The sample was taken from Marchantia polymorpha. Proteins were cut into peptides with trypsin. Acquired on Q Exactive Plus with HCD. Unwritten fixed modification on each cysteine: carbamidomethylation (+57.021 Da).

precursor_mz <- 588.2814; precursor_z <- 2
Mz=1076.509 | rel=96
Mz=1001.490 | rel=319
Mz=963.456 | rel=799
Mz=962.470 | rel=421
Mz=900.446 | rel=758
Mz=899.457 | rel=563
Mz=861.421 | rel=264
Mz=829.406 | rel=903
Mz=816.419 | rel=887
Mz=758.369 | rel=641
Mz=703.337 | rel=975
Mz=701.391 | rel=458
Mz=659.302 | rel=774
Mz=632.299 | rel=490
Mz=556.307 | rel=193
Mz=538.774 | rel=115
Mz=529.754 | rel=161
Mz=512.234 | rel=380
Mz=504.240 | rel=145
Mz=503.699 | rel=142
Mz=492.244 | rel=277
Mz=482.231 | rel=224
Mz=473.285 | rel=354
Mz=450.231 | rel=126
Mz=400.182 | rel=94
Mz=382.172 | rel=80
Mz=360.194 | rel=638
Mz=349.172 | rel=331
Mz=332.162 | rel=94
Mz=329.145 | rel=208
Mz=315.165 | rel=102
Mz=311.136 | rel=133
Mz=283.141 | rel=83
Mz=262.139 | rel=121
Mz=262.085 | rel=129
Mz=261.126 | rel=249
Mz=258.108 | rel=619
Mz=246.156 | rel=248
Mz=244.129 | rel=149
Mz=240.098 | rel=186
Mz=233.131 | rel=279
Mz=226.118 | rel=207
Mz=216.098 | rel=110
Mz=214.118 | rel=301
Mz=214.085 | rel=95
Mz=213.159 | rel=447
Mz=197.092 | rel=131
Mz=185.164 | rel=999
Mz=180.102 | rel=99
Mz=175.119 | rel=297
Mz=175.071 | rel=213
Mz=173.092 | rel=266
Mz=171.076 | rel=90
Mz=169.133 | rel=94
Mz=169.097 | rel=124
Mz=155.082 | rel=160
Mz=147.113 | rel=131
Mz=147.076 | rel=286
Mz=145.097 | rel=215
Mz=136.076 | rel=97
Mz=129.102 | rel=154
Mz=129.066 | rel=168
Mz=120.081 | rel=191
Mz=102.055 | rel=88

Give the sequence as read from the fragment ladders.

Neutral precursor mass: 1174.548 Da, from m/z 588.2814 at charge 2+.

Series: y; read from: C-terminus; start: water plus a proton (19.018):
y1 147.113: +128.095 = K
y2 262.139: +115.026 = D
y3 349.172: +87.033 = S
y4 512.234: +163.062 = Y
y5 659.302: +147.068 = F
y6 758.369: +99.067 = V
y7 829.406: +71.037 = A
y8 900.446: +71.040 = A
y9 1001.490: +101.044 = T
Gap between the last y ion and the whole peptide (MH+): 174.07 = a mass that would fit S + S

Partial sequence: {174.07}TAAVFYSDK.

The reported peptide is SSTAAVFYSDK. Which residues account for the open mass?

174.07 Da is SS, whose residues add up to 174.064.
Total: 1174.551 Da calculated, 1174.548 Da from the precursor.

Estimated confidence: firm, 99%
Fragment annotation: 120.081: Imm-F, 129.102: y1-H2O, 136.076: Imm-Y, 147.076: a2, 147.113: y1, 175.071: b2, 244.129: y2-H2O, 258.108: b3-H2O, 262.139: y2, 329.145: b4-H2O, 349.172: y3, 400.182: b5-H2O, 492.244: y9-H2O++, 512.234: y4, 659.302: y5, 758.369: y6, 829.406: y7, 900.446: y8, 1001.490: y9